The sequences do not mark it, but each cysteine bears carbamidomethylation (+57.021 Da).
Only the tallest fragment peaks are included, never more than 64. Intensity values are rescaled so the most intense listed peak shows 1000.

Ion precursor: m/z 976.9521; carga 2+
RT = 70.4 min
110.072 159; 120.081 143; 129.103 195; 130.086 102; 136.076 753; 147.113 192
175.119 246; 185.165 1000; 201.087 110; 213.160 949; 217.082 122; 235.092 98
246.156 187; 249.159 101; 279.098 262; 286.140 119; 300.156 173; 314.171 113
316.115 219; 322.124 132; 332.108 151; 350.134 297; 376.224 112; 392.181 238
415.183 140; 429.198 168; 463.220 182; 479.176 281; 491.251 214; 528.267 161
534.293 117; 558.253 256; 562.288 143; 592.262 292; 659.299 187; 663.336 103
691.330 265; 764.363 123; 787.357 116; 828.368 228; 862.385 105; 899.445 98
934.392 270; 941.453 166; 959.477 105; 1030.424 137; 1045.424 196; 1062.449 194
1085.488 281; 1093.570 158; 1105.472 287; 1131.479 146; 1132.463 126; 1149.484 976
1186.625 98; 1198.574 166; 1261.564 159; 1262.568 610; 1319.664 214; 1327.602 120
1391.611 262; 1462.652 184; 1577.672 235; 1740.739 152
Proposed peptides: {"VLYDAELSQM[+15.9949]QTHVSDT": "99%"}
Formula: C82H129N21O32S
Source protein: Keratin, type II cytoskeletal 4 (KRT4, P19013)
Observed mass: 1951.890 Da
Order taken from the database: V1-L2, H13-V14, D16-T17
Fragment ions:
| m/z | ion |
|---|---|
| 110.072 | immonium H |
| 136.076 | immonium Y |
| 185.165 | a2 |
| 201.087 | int. AE |
| 213.160 | b2 |
| 217.082 | y2-H2O |
| 235.092 | y2 |
| 279.098 | int. YD |
| 314.171 | int. AEL |
| 316.115 | int. DAE |
| 322.124 | y3 |
| 350.134 | int. YDA |
| 376.224 | b3 |
| 392.181 | int. LYD |
| 429.198 | int. DAEL |
| 463.220 | int. LYDA |
| 479.176 | int. YDAE |
| 491.251 | b4 |
| 534.293 | a5 |
| 558.253 | y5 |
| 562.288 | b5 |
| 659.299 | y6 |
| 663.336 | a6 |
| 691.330 | b6 |
| 787.357 | y7 |
| 934.392 | y8 |
| 1045.424 | y9-NH3 |
| 1062.449 | y9 |
| 1085.488 | y10-CH4SO |
| 1131.479 | y10-H2O |
| 1132.463 | y10-NH3 |
| 1149.484 | y10 |
| 1198.574 | y11-CH4SO |
| 1262.568 | y11 |
| 1391.611 | y12 |
| 1462.652 | y13 |
| 1577.672 | y14 |
| 1740.739 | y15 |

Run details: The biological source of the sample is Homo sapiens. Sample conditions: material: saliva; clinical group: healthy; fraction: 1. Fragmentation technique: HCD.